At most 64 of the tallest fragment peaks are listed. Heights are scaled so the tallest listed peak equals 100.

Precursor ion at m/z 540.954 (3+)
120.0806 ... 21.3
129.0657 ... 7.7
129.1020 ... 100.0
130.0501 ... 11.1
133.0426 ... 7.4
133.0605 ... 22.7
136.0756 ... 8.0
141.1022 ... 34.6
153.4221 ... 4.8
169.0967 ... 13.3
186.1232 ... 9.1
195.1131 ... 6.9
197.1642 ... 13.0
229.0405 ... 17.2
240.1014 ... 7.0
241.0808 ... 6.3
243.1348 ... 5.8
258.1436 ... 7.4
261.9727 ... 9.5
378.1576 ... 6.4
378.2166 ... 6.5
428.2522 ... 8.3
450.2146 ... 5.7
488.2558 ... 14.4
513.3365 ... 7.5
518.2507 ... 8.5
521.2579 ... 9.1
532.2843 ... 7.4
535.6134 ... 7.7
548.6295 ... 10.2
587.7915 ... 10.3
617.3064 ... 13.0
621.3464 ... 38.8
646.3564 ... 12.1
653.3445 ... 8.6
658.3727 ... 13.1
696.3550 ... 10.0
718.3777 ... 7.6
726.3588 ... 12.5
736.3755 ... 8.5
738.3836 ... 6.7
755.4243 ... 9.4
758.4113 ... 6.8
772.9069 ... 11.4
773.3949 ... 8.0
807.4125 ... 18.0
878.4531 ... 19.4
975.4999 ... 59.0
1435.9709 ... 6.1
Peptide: [+57.0215]-KTSGSKPAADIRWF (0.35); alternatively K[+57.0215]TSGSKPAADIRWF (0.15); alternatively KTSGSK[+57.0215]PAADIRWF (0.10)
The fragments leave the site open.
Observed mass: 1619.840 Da
Ion assignments under the best match: y(4) = 621.3464; y(5) = 736.3755; y(6) = 807.4125; y(7) = 878.4531; y(8) = 975.4999; y(8)^2+ = 488.2558; y(13)^2+ = 718.3777; b(1) = 186.1232; b(5) = 518.2507; b(6) = 646.3564; imm F = 120.0806

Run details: Derived from Homo sapiens. Recorded for this sample: material: frontal cortex; clinical group: Alzheimer's disease. The protease used was Lys-N. The fragmentation method was HCD, and the measurements were made on Orbitrap Eclipse.